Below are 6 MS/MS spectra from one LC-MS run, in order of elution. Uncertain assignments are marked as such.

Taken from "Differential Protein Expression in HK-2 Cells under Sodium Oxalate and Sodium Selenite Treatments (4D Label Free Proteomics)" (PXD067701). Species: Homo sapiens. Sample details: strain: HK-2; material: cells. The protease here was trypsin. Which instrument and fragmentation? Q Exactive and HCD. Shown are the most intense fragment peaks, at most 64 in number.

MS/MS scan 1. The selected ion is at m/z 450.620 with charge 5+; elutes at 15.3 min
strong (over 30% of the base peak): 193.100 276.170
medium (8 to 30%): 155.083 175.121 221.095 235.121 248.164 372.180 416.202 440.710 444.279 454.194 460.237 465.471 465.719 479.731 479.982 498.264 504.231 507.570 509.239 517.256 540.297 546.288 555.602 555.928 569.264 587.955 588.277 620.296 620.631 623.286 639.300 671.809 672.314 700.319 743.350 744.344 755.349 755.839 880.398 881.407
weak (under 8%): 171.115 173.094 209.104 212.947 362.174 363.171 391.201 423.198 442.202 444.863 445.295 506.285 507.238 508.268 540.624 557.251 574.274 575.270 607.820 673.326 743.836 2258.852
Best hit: GYLGPPHQGPPMHHASGHDTR, 99%
Fragment matches: 175.121 y_1, 276.170 y_2, 672.314 y_6, 743.350 y_7, 372.180 y_7(2+), 880.398 y_8, 440.710 y_8(2+), 509.239 y_9(2+), 623.286 y_11(2+), 671.809 y_12(2+), 700.319 y_13(2+), 881.407 y_16(2+), 639.300 y_18(3+), 221.095 b_2, 391.201 b_4, 555.602 b_16(3+), 620.296 b_18(3+), 363.171 y_7-18(2+), 755.349 y_14-18(2+), 755.839 y_14-17(2+), 193.100 a_2, 155.083 int. GP, 171.115 int. LG, 209.104 int. HA, 235.121 int. PH, 460.237 int. PPHQ, 517.256 int. PPHQG, 620.631 b_18(3+) isotope

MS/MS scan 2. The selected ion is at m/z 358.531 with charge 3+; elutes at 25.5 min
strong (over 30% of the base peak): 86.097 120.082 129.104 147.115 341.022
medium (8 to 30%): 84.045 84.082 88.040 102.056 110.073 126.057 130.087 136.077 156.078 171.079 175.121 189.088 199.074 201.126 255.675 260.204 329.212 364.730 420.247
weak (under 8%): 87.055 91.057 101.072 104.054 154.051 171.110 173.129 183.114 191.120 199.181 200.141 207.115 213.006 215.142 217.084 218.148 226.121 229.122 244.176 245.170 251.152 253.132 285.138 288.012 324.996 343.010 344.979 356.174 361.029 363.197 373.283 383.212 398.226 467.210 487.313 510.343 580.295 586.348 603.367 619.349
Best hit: ESEAFHLIK, 99%
Fragment matches: 147.115 y_1, 260.204 y_2, 373.283 y_3, 510.343 y_4, 255.675 y_4(2+), 329.212 y_5(2+), 364.730 y_6(2+), 217.084 b_2, 129.104 y_1-18, 130.087 y_1-17, 420.247 y_7-18(2+), 199.074 b_2-18, 102.056 a_1, 189.088 a_2, 251.152 int. HL, 285.138 int. FH, 356.174 int. AFH, 84.045 immonium E-18, 84.082 immonium K-17, 86.097 immonium L/I, 110.073 immonium H, 120.082 immonium F

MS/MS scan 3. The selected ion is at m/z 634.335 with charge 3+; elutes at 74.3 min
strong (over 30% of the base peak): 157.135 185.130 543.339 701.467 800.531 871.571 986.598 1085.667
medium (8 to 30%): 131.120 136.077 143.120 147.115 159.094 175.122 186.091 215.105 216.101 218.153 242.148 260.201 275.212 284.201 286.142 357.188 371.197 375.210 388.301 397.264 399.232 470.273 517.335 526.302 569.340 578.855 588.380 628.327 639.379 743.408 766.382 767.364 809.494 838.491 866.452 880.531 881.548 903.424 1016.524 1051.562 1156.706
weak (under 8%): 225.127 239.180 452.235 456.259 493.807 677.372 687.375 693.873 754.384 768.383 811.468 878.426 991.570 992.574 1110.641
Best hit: QTWDQLLLHYQQEAK, 60%
Fragment matches: 147.115 y_1, 218.153 y_2, 766.382 y_6, 903.424 y_7, 1016.524 y_8, 743.408 y_12(2+), 677.372 y_11-17(2+), 628.327 precursor-18(3+), 136.077 immonium Y, 159.094 immonium W

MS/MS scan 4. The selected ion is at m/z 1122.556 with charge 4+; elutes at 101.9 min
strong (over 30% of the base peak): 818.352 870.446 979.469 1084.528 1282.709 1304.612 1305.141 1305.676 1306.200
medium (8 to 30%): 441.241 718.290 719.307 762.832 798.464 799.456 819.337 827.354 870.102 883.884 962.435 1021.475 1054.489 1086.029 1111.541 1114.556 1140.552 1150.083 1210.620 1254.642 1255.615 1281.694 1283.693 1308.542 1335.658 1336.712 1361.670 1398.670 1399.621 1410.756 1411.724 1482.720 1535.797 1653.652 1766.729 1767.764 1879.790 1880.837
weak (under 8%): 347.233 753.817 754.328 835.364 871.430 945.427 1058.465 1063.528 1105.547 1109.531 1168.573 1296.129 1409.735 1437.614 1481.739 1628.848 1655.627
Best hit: SLFGDDEKETGEESEIIPTLEPLPPHEVPGHQSVFMNEPR, 90%
Fragment matches: 979.469 y_8, 1398.670 y_12, 1084.528 y_19(2+), 870.102 y_23(3+), 1361.670 y_36(3+), 1308.542 b_12, 1437.614 b_13, 719.307 b_13(2+), 762.832 b_14(2+), 1653.652 b_15, 827.354 b_15(2+), 1766.729 b_16, 883.884 b_16(2+), 962.435 y_8-17, 1140.552 y_20-17(2+), 1296.129 y_23-17(2+), 753.817 b_14-18(2+), 818.352 b_15-18(2+), 1305.141 b_24-18(2+)

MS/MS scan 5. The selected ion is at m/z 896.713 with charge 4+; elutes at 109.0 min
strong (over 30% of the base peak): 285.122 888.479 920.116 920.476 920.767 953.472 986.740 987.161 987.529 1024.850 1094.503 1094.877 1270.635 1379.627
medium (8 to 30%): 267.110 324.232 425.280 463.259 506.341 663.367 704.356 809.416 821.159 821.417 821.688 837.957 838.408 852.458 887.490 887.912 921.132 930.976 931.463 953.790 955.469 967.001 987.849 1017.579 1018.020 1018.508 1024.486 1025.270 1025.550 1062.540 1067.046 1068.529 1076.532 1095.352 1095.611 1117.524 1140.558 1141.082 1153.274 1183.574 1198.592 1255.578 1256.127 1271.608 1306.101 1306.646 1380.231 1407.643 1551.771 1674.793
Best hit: GASSPLITVFTDDKGAYSVGPLHSDLEYTVTSQK, 90%
Fragment matches: 463.259 y_4, 663.367 y_6, 955.469 y_8, 1183.574 y_10, 1270.635 y_11, 809.416 y_14(2+), 930.976 y_17(2+), 1076.532 y_20(2+), 1140.558 y_21(2+), 920.116 b_27(3+), 285.122 b_4-18, 1306.646 b_26-17(2+)

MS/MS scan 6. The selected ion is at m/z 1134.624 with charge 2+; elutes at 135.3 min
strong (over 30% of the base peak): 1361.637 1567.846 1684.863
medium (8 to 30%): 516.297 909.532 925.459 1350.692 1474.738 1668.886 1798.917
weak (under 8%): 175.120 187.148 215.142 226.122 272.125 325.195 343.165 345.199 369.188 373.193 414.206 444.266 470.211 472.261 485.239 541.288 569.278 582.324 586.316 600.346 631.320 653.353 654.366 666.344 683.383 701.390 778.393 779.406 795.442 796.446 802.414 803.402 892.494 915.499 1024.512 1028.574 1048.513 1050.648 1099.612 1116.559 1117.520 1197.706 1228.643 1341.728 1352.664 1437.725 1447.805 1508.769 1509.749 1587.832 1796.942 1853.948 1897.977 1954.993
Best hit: TLVTGGATPELEALIAEENALR, 99%
Fragment matches: 175.120 y_1, 802.414 y_7, 915.499 y_8, 1028.574 y_9, 1099.612 y_10, 1228.643 y_11, 1341.728 y_12, 1567.846 y_14, 1668.886 y_15, 1796.942 y_17, 1853.948 y_18, 1954.993 y_19, 215.142 b_2, 600.346 b_7, 701.390 b_8, 582.324 b_7-18, 683.383 b_8-18, 653.353 int. PELEAL